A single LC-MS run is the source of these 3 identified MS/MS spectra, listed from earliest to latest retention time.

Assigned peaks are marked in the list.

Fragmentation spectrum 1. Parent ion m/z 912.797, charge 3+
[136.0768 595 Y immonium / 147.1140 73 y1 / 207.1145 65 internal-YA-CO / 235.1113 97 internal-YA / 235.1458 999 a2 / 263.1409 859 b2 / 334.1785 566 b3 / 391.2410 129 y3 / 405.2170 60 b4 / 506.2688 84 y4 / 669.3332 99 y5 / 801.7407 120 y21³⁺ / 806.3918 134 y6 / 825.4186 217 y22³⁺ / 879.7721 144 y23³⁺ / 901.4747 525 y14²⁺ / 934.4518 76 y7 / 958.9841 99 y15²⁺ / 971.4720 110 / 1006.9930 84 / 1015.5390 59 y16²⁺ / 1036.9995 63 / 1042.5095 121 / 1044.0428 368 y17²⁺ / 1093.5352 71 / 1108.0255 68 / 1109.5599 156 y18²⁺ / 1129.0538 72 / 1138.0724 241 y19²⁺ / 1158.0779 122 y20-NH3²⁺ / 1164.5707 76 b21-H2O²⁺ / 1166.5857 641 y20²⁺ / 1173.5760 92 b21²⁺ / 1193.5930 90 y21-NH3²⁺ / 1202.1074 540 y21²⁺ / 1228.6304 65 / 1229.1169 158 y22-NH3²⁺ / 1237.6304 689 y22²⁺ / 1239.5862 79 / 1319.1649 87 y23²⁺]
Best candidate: VYAAGGMGLDLRPHNHLQHYDMLK
Match confidence: 99%
Share of listed intensity explained: 92% | Organism: Homo sapiens | Precursor neutral mass: 2735.369 Da

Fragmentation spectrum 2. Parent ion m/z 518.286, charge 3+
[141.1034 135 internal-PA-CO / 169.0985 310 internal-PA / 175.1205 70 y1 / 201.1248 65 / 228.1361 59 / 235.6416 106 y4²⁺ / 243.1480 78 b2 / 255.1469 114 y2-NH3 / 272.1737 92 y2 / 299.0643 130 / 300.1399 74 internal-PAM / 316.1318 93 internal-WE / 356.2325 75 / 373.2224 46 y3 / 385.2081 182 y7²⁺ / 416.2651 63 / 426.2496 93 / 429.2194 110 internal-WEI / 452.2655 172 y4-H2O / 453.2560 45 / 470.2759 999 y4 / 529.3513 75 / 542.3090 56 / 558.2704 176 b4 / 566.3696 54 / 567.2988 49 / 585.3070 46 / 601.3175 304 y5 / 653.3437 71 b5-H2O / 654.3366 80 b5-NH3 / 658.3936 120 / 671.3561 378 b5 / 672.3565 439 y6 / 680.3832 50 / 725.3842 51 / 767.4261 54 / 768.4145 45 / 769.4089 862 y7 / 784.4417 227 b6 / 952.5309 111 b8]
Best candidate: NKWEILPAMPTPR
Match confidence: 99%
Share of listed intensity explained: 82% | Organism: Homo sapiens | Precursor neutral mass: 1551.836 Da

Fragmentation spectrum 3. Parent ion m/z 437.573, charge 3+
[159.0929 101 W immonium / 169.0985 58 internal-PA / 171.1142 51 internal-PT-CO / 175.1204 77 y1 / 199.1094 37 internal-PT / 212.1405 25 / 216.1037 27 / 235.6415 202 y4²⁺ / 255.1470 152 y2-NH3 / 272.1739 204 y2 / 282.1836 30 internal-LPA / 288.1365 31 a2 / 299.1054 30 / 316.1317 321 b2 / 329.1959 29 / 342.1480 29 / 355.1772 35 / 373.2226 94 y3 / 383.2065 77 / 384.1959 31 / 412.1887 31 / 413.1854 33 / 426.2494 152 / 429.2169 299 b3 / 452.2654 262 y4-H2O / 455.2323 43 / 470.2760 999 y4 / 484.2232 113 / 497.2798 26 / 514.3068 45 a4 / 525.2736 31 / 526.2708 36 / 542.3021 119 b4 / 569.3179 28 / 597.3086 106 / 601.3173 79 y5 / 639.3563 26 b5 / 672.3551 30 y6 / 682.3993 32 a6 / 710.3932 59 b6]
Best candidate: WEILPAMPTPR
Match confidence: 99%
Share of listed intensity explained: 79% | Organism: Homo sapiens | Precursor neutral mass: 1309.697 Da

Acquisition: This one is from Homo sapiens. Peptides were generated by digestion with trypsin. Dissociation method: HCD.